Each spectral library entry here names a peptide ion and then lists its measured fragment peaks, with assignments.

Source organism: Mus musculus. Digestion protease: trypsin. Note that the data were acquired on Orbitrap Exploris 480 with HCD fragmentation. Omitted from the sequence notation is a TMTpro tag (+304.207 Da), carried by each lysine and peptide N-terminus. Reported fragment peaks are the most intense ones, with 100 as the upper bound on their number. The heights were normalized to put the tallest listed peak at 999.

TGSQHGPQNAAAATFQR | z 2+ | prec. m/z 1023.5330
136.063 63
157.028 56
160.017 59
173.827 54
175.120 224 y1+
178.648 64
179.423 53
180.941 52
215.010 56
226.608 999
226.616 496
227.704 57
230.172 118
232.142 74
251.212 58
286.152 72 y2-NH3+
305.216 97 tag ion
322.246 52
387.207 58
406.265 96 b1+
454.283 68
522.325 73 a3+
550.319 86 b3+
622.336 92 y5+
645.535 55
650.386 81 a4+
662.848 69
678.380 157 b4+
690.203 73
693.375 163 y6+
737.125 55
738.813 63
764.408 135 y7+
782.070 75
787.446 134 a5+
790.940 58
798.009 56
815.439 278 b5+
835.449 128 y8+
871.929 64
872.460 189 b6+
907.561 182
949.492 120 y9+
967.505 63
976.016 130
980.594 76
1001.516 68
1006.513 78
1006.573 103
1013.524 70
1014.528 171 parent-H2O++
1174.606 370 y11+
1231.626 569 y12+
1368.689 167 y13+
1456.445 64
1640.796 142 y16+
1817.897 67
1842.898 69
1867.908 101
1868.905 131
1874.913 76
1883.930 137
1884.923 381
1885.920 585
1890.930 272
Match confidence: near certain, 99%